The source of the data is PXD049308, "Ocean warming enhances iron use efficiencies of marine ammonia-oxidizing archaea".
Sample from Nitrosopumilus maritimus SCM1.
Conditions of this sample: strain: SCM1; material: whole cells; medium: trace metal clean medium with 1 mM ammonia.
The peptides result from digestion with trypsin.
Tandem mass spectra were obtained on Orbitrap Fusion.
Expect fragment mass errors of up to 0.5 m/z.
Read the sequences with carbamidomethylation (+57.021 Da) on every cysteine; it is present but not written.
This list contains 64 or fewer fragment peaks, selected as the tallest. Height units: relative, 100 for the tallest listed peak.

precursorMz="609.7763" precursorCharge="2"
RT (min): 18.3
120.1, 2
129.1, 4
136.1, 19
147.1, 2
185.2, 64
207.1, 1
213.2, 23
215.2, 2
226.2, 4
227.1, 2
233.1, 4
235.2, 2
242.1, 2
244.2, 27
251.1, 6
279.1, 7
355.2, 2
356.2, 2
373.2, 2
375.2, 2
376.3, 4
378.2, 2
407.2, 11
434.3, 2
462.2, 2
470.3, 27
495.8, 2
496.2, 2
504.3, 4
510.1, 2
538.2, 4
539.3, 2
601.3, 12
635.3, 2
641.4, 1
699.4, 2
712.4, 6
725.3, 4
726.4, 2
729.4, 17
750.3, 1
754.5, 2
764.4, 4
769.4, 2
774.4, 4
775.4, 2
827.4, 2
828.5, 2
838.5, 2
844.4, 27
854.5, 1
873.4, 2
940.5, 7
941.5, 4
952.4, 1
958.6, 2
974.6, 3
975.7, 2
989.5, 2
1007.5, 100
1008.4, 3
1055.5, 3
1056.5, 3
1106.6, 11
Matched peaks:
  129.1 y1-H2O
  147.1 y1
  251.1 a2
  279.1 b2
  376.3 y4
  725.3 y6
  726.4 y6 iso1
  940.5 y9
  941.5 y9 iso1
  1055.5 y10
Suggested sequence: YDSGAWYSAAK
How sure: 90%
Also possible: none
Mods: none
Theoretical neutral mass: 1217.5353 Da
Mass error: +2.3 ppm
Matched intensity: 9%
Bonds covered: 5 of 10
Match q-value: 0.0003
Protein match: Peptidase (Nmar_1644, A9A1M5)
Location: 205-215
Species: Nitrosopumilus maritimus
Neutral mass: 1217.538 Da
Order not fixed by the main ion series: S3-A5, W6-Y7, S8-A10